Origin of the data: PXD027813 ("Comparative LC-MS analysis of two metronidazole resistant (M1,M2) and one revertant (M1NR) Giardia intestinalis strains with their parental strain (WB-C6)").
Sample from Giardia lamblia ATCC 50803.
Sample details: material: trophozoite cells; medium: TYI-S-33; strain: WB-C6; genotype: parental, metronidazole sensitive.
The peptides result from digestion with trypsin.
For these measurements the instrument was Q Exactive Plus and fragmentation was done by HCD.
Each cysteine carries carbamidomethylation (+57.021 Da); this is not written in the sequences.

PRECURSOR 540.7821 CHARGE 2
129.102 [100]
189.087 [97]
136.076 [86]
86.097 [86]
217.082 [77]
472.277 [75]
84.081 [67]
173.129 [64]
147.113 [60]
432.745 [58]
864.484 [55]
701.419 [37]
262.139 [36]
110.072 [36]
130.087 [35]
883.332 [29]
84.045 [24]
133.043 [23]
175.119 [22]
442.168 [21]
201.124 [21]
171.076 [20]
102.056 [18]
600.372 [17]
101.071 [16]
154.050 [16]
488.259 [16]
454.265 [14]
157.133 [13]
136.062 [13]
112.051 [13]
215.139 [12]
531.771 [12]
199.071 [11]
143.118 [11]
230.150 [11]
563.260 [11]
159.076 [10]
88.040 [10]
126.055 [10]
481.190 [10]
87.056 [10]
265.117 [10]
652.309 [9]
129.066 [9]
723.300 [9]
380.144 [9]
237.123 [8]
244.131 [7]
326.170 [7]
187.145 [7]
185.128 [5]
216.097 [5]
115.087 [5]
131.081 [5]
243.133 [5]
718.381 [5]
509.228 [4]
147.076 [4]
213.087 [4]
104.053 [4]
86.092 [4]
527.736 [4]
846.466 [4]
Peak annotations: 84.05 imm E-H2O, 84.08 imm K-NH3, 86.10 imm L/I, 88.04 imm D, 102.06 imm E, 129.10 y1-H2O, 130.09 y1-NH3, 136.08 imm Y, 147.11 y1, 189.09 a2, 199.07 b2-H2O, 217.08 b2, 230.15 int TK, 237.12 int YT-CO, 244.13 y2-H2O, 262.14 y2, 265.12 int YT, 326.17 int PID, 380.14 b3, 432.75 y7^2+, 454.27 y4-H2O, 472.28 y4, 481.19 b4, 488.26 y8-H2O^2+, 600.37 y5, 701.42 y6, 846.47 y7-H2O, 864.48 y7
ID: SEYTKPIDK
Match confidence: very strong
Runners-up: none in contention
Precursor error: -0.2 ppm; Species: Giardia intestinalis; Order not shown by the fragments: S1-E2, P6-I7